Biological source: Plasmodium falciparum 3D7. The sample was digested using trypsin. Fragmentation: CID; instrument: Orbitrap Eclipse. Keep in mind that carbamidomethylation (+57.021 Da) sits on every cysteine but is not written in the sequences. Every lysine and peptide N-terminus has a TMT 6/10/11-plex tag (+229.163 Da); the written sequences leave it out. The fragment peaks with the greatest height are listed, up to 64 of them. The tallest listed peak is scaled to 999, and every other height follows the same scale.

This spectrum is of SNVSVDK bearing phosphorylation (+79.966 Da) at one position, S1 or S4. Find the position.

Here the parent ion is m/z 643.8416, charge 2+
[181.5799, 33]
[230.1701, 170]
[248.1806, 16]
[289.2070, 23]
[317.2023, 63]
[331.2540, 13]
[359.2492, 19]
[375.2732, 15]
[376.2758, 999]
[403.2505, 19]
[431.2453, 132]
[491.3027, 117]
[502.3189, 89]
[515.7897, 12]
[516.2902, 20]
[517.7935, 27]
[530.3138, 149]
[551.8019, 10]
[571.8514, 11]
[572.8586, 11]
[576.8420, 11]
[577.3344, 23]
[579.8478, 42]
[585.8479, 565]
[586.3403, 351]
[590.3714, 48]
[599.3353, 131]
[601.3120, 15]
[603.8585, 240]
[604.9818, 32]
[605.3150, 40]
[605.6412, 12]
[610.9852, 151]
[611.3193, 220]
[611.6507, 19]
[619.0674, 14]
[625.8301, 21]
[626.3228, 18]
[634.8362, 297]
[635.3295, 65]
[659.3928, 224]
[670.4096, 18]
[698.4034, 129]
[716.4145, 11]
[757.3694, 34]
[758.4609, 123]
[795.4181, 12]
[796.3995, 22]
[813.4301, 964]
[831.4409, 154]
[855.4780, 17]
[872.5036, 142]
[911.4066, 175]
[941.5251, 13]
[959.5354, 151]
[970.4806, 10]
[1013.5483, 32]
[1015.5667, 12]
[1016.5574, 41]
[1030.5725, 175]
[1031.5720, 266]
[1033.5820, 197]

When tested against b1 at 317.2023, b2 at 431.2453 and b3 at 530.3138, the placement at S4 holds and the placement at S1 does not. SNVS(ph)VDK, modified at S4.

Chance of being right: 0.99
Ions assigned:
y1	376.2758
y2	491.3027
y3	590.3714
y4	757.3694
y6	970.4806
b1	317.2023
b2	431.2453
b3	530.3138
b6	911.4066
y1-NH3	359.2492
y4-H3PO4	659.3928
y5-H3PO4	758.4609
y6-H3PO4	872.5036
b4-H3PO4	599.3353
b5-H3PO4	698.4034
b6-H3PO4	813.4301
a1	289.2070
a2	403.2505
a3	502.3189
precursor-H2O++	634.8362
precursor-NH3++	635.3295
tag ion	230.1701